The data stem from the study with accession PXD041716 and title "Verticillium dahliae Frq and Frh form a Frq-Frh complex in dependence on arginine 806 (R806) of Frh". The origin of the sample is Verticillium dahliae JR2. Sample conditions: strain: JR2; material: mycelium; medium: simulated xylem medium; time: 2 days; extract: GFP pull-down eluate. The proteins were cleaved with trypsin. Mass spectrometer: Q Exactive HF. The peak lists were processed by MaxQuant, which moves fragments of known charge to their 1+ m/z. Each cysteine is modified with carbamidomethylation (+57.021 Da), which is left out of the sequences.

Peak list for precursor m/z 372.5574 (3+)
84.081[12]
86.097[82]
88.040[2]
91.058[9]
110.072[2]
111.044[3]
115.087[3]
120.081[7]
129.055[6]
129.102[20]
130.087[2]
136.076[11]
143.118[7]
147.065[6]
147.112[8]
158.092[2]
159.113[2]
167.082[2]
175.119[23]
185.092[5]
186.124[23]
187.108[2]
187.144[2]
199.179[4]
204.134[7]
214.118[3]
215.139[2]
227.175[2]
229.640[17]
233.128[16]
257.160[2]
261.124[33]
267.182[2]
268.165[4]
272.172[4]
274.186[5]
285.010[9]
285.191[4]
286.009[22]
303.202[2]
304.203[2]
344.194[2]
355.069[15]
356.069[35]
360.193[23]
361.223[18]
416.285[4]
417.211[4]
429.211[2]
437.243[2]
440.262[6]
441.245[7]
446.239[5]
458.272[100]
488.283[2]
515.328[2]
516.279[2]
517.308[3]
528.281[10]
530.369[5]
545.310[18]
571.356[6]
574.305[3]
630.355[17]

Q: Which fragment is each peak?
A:
immonium K-NH3	84.08
immonium L/I	86.10
immonium Y	136.08
y1-NH3	158.09
int. SV-CO	159.11
int. PS-H2O	167.08
y1	175.12
int. PS	185.09
b2	186.12
int. SV	187.11
y4++	229.64
int. PY-CO	233.13
y2-NH3	257.16
int. PY	261.12
y2	274.19
y3-NH3	344.19
int. PYV	360.19
y3	361.22
b4-NH3	429.21
y4-H2O	440.26
y4-NH3	441.25
b4	446.24
y4	458.27
int. KPYV	488.28
b5-NH3	528.28
b5	545.31
y5	571.36

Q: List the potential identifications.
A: GKPYVLPSVR [0.99]

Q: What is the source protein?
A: Aspartate aminotransferase (BJF96_g1275, A0AA45APW3), residues 77 to 86; number of other genes with the same peptide: 1.

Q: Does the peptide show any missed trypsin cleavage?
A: None.

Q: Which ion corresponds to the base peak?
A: Ion y4 is the peak at m/z 458.272: the last 4 residues (PSVR), charge 1+.